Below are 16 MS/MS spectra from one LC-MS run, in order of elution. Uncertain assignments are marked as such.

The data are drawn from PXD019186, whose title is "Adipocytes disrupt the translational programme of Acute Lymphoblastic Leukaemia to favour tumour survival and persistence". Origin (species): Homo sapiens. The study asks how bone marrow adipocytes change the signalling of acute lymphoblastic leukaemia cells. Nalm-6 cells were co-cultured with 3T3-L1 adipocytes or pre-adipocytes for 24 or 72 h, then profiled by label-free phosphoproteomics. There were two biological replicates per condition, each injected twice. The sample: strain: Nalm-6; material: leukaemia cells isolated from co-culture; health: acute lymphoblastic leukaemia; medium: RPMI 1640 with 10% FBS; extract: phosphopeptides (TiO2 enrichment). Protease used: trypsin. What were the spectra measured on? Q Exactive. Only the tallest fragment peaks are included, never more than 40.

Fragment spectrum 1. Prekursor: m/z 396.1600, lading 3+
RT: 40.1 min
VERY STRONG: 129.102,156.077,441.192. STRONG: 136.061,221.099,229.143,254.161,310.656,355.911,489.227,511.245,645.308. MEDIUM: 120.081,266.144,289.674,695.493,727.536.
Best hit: RPS[Phospho]MGHPGMH 85%
Calculated monoisotopic mass: 1185.4573 Da | Bonds covered: 3 of 9 | Precursor neutral mass: 1185.458 Da | Order not fixed by the main ion series: R1-P2, S3-H6, P7-M9
Assigned peaks: y(1) = 156.077; y(4)++ = 221.099; b(2) = 254.161; y(4) = 441.192; b(5)-H3PO4 = 511.245

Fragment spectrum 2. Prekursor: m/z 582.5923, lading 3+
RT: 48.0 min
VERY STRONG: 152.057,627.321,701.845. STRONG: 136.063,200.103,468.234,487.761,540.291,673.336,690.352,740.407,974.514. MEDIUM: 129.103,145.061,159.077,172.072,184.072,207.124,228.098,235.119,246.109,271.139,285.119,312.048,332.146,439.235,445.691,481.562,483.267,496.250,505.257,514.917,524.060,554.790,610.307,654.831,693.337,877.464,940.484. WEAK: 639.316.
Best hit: SGTGS[Phospho]GGSTPHISGPGPGR 85%; else SGTGSGGS[Phospho]TPHISGPGPGR 10%
The fragments leave the site open.
Calculated monoisotopic mass: 1744.7530 Da | Bonds covered: 9 of 18 | Precursor neutral mass: 1744.755 Da | Order not fixed by the main ion series: S1-G2, G4-G6, G7-T9, P15-R19
Assigned peaks for the leading candidate: b(2) = 145.061; int GT = 159.077; int PH-CO = 207.124; b(3)-H2O = 228.098; int PH = 235.119; b(3) = 246.109; b(4)-H2O = 285.119; y(9)++ = 439.235; y(5) = 483.267; y(10)++ = 487.761; y(6) = 540.291; y(13)++ = 610.307; y(7) = 627.321; y(15)-H3PO4++ = 673.336; y(16)-H3PO4++ = 701.845; y(8) = 740.407; y(9) = 877.464; y(10) = 974.514

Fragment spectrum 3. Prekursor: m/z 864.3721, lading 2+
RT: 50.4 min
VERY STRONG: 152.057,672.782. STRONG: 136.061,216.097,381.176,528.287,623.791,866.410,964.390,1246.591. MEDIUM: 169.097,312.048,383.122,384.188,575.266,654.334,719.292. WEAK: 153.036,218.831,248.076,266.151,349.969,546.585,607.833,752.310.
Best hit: SQPAPPADPDGS[Phospho]PGGAAR 90%
Calculated monoisotopic mass: 1726.7312 Da | Bonds covered: 5 of 17 | Precursor neutral mass: 1726.730 Da | Order not fixed by the main ion series: S1-Q2, P3-A4, P5-D8, P9-D10, G11-S12, P13-R18
Assigned peaks: int PA = 169.097; b(2) = 216.097; int PAP = 266.151; int PPAD = 381.176; b(4) = 384.188; y(6) = 528.287; y(13)-H3PO4++ = 575.266; y(14)-H3PO4++ = 623.791; y(8)-H3PO4 = 654.334; y(14)++ = 672.782; y(8) = 752.310; y(10)-H3PO4 = 866.410; y(10) = 964.390; y(14)-H3PO4 = 1246.591

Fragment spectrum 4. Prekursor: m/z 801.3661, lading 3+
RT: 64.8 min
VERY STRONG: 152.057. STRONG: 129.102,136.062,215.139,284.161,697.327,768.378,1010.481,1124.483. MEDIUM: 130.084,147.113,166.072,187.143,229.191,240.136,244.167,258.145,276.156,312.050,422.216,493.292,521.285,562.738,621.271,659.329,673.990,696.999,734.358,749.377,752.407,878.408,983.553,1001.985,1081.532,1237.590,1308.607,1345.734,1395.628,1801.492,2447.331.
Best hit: TLS[Phospho]PGKENVSALDMEKESEEK selected as M+1 98%
Calculated monoisotopic mass: 2400.0768 Da | Bonds covered: 10 of 20 | Precursor neutral mass: 2401.076 Da (M+1 peak) | Order not fixed by the main ion series: T1-L2, P4-V9, A11-L12, D13-M14, E17-E19
Assigned peaks: y(1)-H2O = 129.102; y(1)-NH3 = 130.084; y(1) = 147.113; a(2) = 187.143; b(2) = 215.139; y(2)-H2O = 258.145; y(2) = 276.156; b(3)-H3PO4 = 284.161; y(9)++ = 562.738; y(5) = 621.271; y(18)+++ = 673.990; y(6) = 749.377; p-H3PO4+++ = 768.378; y(7) = 878.408; y(18)-NH3++ = 1001.985; y(18)++ = 1010.481; y(9) = 1124.483; y(11) = 1308.607; y(12) = 1395.628

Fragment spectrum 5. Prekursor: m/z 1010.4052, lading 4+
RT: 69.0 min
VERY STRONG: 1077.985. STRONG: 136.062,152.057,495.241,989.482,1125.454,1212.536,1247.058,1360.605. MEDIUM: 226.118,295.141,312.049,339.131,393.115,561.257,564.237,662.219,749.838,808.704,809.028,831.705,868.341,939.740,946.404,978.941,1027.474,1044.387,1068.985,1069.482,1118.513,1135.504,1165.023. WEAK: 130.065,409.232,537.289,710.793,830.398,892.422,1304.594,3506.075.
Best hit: WAPHS[Phospho]PTAS[Phospho]QPQS[Phospho]PGDPTSLEEHGGEEPPEEQPHR 70%; else WAPHS[Phospho]PT[Phospho]ASQPQS[Phospho]PGDPTSLEEHGGEEPPEEQPHR 5%; else WAPHSPT[Phospho]AS[Phospho]QPQS[Phospho]PGDPTSLEEHGGEEPPEEQPHR 5%
The fragments leave the site open.
Precursor neutral mass: 4037.592 Da
Assigned peaks for the leading candidate: int QP = 226.118; int S[Phospho]QP = 393.115; y(3) = 409.232; y(8)++ = 495.241; y(4) = 537.289; b(5)-H3PO4 = 561.257; int PQS[Phospho]PGD = 662.219; y(13)++ = 749.838; y(22)+++ = 808.704; b(8)-H3PO4 = 830.398; y(7) = 892.422; y(17)++ = 978.941; y(8) = 989.482; y(19)-H2O++ = 1068.985; y(19)-NH3++ = 1069.482; y(19)++ = 1077.985; y(9) = 1118.513; b(10)-H3PO4 = 1125.454; y(20)++ = 1135.504; y(22)++ = 1212.536; y(23)-H3PO4++ = 1247.058; y(11) = 1304.594

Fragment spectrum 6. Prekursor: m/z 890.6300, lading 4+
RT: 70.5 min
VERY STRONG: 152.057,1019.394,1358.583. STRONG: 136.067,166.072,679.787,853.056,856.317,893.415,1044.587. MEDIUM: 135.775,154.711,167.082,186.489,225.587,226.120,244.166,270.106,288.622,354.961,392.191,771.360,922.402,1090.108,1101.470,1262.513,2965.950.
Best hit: RS[Phospho]SSDTAAYPAGTTAVGTPGN[Deamidated]GTPC[Carbamidomethyl]SQDTSFSSSR 25%; else RSS[Phospho]SDTAAYPAGTTAVGTPGNGTPC[Carbamidomethyl]SQDTSFSSSR selected as M+1 10%; else RS[Phospho]SSDTAAYPAGTTAVGTPGNGTPC[Carbamidomethyl]SQDTSFSSSR selected as M+1 10%; else RSSS[Phospho]DTAAYPAGTTAVGTPGNGTPC[Carbamidomethyl]SQDTSFSSSR selected as M+1 10%
Precursor neutral mass: 3558.491 Da
Assigned peaks for the leading candidate: int PAG = 226.120; int PGN[Deamidated] = 270.106; y(12)++ = 679.787; y(7) = 771.360; b(8) = 856.317; b(9) = 1019.394; y(10) = 1101.470; y(12) = 1358.583

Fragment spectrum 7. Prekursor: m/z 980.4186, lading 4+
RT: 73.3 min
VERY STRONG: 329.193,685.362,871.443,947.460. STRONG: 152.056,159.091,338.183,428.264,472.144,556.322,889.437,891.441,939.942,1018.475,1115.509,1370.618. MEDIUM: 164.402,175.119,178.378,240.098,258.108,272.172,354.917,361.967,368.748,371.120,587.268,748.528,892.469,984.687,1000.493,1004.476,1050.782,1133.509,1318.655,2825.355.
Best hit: LT[Phospho]ISN[Deamidated]GPKNHSVNEEEQEEQGEGSEDEWEQVGPR 55%; else LT[Phospho]ISNGPKNHSVN[Deamidated]EEEQEEQGEGSEDEWEQVGPR 10%; else LT[Phospho]ISNGPKN[Deamidated]HSVNEEEQEEQGEGSEDEWEQVGPR 10%
Precursor neutral mass: 3917.645 Da
Assigned peaks for the leading candidate: W immonium = 159.091; y(1) = 175.119; int EQ-H2O = 240.098; int EQ = 258.108; y(2) = 272.172; y(3) = 329.193; y(4) = 428.264; y(5) = 556.322; y(6) = 685.362; y(7) = 871.443; y(8) = 1000.493; y(9) = 1115.509

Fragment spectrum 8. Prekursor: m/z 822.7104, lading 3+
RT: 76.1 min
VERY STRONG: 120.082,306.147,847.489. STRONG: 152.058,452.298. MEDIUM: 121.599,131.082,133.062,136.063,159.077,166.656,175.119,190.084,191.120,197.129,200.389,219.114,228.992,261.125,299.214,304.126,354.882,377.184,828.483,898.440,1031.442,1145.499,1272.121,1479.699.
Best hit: SAFAPVVRPQTS[Phospho]PPPTC[Carbamidomethyl]TSTNGN 65%; else SAFAPVVRPQT[Phospho]SPPPTC[Carbamidomethyl]TSTNGN 10%; else SAFAPVVRPQTSPPPTC[Carbamidomethyl]TS[Phospho]TNGN 5%
The fragments leave the site open.
Precursor neutral mass: 2465.109 Da
Assigned peaks for the leading candidate: F immonium = 120.082; a(2) = 131.082; y(1) = 133.062; b(2) = 159.077; y(2) = 190.084; int AF-CO = 191.120; int PV = 197.129; int AF = 219.114; y(3) = 304.126; b(3) = 306.147; b(4) = 377.184; int PVVR = 452.298; b(8) = 828.483; y(17)-H3PO4++ = 898.440; y(11) = 1145.499

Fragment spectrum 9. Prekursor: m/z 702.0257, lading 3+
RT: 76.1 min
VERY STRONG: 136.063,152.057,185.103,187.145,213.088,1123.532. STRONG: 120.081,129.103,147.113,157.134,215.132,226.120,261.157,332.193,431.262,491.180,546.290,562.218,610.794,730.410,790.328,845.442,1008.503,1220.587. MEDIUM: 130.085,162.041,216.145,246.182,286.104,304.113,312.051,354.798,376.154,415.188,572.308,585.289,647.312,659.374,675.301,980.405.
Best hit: KAY[Phospho]VRLAPDYDALDVANK selected as M+2 90%
Calculated monoisotopic mass: 2101.0245 Da | Bonds covered: 11 of 17 | Precursor neutral mass: 2103.055 Da (M+2 peak) | Order not fixed by the main ion series: K1-A7
Assigned peaks: y(1)-H2O = 129.103; y(1)-NH3 = 130.085; y(1) = 147.113; y(2) = 261.157; y(3) = 332.193; int PDY = 376.154; y(4) = 431.262; int PDYD = 491.180; y(5) = 546.290; int PDYDA = 562.218; y(11)++ = 610.794; y(6) = 659.374; int PDYDAL = 675.301; y(7) = 730.410; y(8) = 845.442; y(9) = 1008.503; y(10) = 1123.532; y(11) = 1220.587

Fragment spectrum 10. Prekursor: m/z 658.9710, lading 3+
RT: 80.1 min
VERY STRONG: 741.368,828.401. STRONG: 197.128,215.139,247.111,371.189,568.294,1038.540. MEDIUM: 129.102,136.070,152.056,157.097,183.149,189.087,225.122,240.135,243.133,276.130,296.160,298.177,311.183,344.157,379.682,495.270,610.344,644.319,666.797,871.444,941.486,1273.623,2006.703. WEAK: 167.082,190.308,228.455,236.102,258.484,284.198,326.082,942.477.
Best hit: ELAGNTSS[Phospho]PPLSPGRPSPM 65%; else ELAGNTS[Phospho]SPPLSPGRPSPM 25%; else ELAGNT[Phospho]SSPPLSPGRPSPM 10%
The fragments leave the site open.
Precursor neutral mass: 1973.891 Da
Assigned peaks for the leading candidate: int TS = 189.087; a(2) = 215.139; b(2)-H2O = 225.122; b(2) = 243.133; y(2) = 247.111; b(3)-H2O = 296.160; int PLS = 298.177; int PGR = 311.183; int AGNT = 344.157; b(4) = 371.189; int PGRPS = 495.270; y(11)++ = 568.294; y(6) = 644.319; y(7) = 741.368; y(8) = 828.401; y(9) = 941.486; y(10) = 1038.540

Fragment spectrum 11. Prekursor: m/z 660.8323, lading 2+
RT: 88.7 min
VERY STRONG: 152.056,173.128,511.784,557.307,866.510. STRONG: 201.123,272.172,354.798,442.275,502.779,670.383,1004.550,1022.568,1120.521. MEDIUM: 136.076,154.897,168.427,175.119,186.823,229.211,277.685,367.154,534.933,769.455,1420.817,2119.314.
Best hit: SISS[Phospho]PVLDAVPR 85%; else SIS[Phospho]SPVLDAVPR 15%
The fragments leave the site open.
Calculated monoisotopic mass: 1319.6486 Da | Bonds covered: 8 of 11 | Precursor neutral mass: 1319.650 Da | Order not fixed by the main ion series: S1-I2, S3-S4, A9-V10
Assigned peaks for the leading candidate: a(2) = 173.128; y(1) = 175.119; b(2) = 201.123; y(2) = 272.172; y(4) = 442.275; y(10)-H3PO4++ = 511.784; y(5) = 557.307; y(6) = 670.383; y(7) = 769.455; y(8) = 866.510; y(10)-H3PO4 = 1022.568; y(10) = 1120.521

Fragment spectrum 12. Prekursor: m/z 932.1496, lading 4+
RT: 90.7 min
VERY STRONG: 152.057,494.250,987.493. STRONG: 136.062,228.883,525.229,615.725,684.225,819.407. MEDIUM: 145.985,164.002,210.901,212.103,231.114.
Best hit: AS[Phospho]ALGLGDGEEEAPPSRSDPDGGDS[Phospho]PLPASGGPLTC[Carbamidomethyl]K selected as M+1 25%; else ASALGLGDGEEEAPPSRS[Phospho]DPDGGDS[Phospho]PLPASGGPLTC[Carbamidomethyl]K selected as M+1 10%; else ASALGLGDGEEEAPPS[Phospho]RSDPDGGDS[Phospho]PLPASGGPLTC[Carbamidomethyl]K selected as M+1 10%
The fragments leave the site open.
Precursor neutral mass: 3724.569 Da (M+1 peak)
Assigned peaks for the leading candidate: b(3)-H3PO4 = 212.103; y(10)++ = 494.250; y(8) = 819.407; y(10) = 987.493

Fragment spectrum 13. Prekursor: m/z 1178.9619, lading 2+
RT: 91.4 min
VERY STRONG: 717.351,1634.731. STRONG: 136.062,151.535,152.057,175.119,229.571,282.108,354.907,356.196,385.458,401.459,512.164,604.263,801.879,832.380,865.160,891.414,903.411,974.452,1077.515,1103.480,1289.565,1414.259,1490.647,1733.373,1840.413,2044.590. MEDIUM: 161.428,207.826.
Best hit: S[Phospho]PDDDLGSSNWEAADLGNEER 85%; else SPDDDLGS[Phospho]SNWEAADLGNEER 10%
The fragments leave the site open.
Calculated monoisotopic mass: 2355.9129 Da | Bonds covered: 10 of 20 | Precursor neutral mass: 2355.909 Da | Order not fixed by the main ion series: S1-L6, G7-S8, S9-N10, G17-E20
Assigned peaks for the leading candidate: y(1) = 175.119; b(3)-H3PO4 = 282.108; b(5)-H3PO4 = 512.164; y(5) = 604.263; y(6) = 717.351; y(7) = 832.380; y(8) = 903.411; y(9) = 974.452; y(10) = 1103.480; y(11) = 1289.565; y(13) = 1490.647; y(15) = 1634.731

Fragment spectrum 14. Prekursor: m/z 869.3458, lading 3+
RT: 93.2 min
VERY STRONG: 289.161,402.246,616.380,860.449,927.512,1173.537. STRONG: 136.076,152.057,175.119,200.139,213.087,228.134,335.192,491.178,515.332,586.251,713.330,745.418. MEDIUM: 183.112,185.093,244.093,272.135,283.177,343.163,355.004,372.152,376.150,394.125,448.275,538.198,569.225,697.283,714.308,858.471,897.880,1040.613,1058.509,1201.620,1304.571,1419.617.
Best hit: NLDNEQPDYDMDS[Phospho]EDETLLNR 99%
Calculated monoisotopic mass: 2605.0163 Da | Bonds covered: 11 of 20 | Precursor neutral mass: 2605.016 Da | Order not fixed by the main ion series: N1-L2, N4-E5, P7-E14
Assigned peaks: Y immonium = 136.076; y(1) = 175.119; int PD-CO = 185.093; a(2) = 200.139; int PD = 213.087; b(2) = 228.134; int NE = 244.093; y(2)-NH3 = 272.135; y(2) = 289.161; b(3) = 343.163; int NEQ = 372.152; int PDY = 376.150; int DYD = 394.125; y(3) = 402.246; int PDYD = 491.178; y(4) = 515.332; b(5)-NH3 = 569.225; b(5) = 586.251; y(5) = 616.380; b(6)-NH3 = 697.283; b(6) = 714.308; y(6) = 745.418; y(7) = 860.449; y(15)-H3PO4++ = 897.880; y(9)-H3PO4 = 1058.509; y(10)-H3PO4 = 1173.537; y(11)-H3PO4 = 1304.571; y(12)-H3PO4 = 1419.617

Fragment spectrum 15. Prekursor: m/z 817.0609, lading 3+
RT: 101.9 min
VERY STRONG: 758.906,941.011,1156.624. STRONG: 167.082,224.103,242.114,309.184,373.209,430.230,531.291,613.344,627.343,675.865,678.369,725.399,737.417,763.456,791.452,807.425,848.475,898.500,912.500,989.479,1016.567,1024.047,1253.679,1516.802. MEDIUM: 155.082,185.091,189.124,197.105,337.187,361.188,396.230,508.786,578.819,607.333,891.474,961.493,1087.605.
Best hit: none found
Precursor neutral mass: 2448.161 Da

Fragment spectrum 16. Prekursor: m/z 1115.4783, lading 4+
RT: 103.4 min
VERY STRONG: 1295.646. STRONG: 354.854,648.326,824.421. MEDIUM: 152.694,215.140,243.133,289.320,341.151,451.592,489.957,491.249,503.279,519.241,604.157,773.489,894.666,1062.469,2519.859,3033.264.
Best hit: LEFEPDS[Phospho]EDKISDC[Carbamidomethyl]EEGLSN[Deamidated]VALEC[Carbamidomethyl]SEPSTSVSAYDQLK 20%; else LEFEPDSEDKISDC[Carbamidomethyl]EEGLS[Phospho]NVALEC[Carbamidomethyl]SEPSTSVSAYDQLK selected as M+1 10%; else LEFEPDSEDKIS[Phospho]DC[Carbamidomethyl]EEGLSNVALEC[Carbamidomethyl]SEPSTSVSAYDQLK selected as M+1 10%; else LEFEPDS[Phospho]EDKISDC[Carbamidomethyl]EEGLSNVALEC[Carbamidomethyl]SEPSTSVSAYDQLK selected as M+1 10%
Precursor neutral mass: 4457.884 Da
Assigned peaks for the leading candidate: a(2) = 215.140; b(2) = 243.133; a(4) = 491.249; y(4) = 503.279; b(4) = 519.241; y(12)++ = 648.326; y(7) = 824.421; y(12) = 1295.646